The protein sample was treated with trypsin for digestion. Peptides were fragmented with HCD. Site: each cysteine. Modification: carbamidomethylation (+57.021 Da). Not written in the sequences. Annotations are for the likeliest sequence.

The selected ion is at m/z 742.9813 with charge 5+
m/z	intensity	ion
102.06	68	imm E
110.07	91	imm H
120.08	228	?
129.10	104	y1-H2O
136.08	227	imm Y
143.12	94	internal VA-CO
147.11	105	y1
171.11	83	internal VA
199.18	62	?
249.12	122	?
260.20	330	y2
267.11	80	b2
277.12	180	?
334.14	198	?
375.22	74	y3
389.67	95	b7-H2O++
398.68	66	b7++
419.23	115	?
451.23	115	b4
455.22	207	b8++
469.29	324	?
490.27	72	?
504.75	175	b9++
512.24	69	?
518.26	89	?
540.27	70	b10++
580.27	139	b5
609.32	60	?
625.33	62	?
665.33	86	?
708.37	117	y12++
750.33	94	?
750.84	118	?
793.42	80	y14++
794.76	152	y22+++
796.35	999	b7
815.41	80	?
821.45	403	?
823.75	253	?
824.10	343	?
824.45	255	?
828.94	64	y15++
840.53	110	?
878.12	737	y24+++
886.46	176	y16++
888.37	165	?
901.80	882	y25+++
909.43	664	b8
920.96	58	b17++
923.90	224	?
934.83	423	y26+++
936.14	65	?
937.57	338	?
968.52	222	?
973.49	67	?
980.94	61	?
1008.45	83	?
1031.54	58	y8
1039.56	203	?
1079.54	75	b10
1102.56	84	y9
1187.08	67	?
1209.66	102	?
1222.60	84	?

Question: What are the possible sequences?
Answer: HEAIETDIVAYSGRVQAVDAVAAELAAERYHDIK - secure

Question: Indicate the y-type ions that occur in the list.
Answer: y1, y2, y3, y8, y9, y12, y14, y15, y16, y22, y24, y25 and y26.

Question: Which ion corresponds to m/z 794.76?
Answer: For m/z 794.76, the assignment is y22+++: the last 22 residues (GRVQAVDAVAAELAAERYHDIK), charge 3+.

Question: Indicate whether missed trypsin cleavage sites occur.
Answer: 2, after R14 and R29.